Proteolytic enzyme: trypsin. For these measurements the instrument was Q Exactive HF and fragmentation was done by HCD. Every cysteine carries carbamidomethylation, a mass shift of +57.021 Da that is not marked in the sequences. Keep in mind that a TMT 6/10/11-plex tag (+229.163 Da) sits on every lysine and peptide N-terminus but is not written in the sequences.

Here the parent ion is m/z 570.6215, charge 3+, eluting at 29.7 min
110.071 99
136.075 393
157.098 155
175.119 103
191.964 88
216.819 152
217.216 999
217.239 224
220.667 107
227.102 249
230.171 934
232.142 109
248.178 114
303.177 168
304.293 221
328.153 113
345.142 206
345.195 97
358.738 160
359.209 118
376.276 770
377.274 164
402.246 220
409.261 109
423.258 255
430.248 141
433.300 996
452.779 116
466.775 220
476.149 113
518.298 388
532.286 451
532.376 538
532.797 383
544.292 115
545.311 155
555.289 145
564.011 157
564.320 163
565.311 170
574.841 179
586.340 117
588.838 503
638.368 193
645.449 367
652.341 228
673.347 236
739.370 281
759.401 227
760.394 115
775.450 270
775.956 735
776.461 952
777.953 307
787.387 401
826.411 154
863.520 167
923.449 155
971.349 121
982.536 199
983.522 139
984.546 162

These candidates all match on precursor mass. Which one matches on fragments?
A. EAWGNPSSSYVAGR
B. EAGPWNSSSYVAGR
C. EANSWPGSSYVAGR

Candidate A: EAWGNPSSSYVAGR.

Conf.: 99%
Fragment matches: 230.171 [whole tag]; 787.387 [b(5)]; 136.075 [imm(Y)]; 739.370 [y(7)]; 673.347 [b(4)]; 652.341 [y(6)]; 759.401 [a(5)]; 402.246 [y(4)]; 565.311 [y(5)]; 303.177 [y(3)]; 923.449 [y(9)]; 826.411 [y(8)]; 430.248 [b(2)]; 359.209 [b(1)]; 232.142 [y(2)]; 175.119 [y(1)]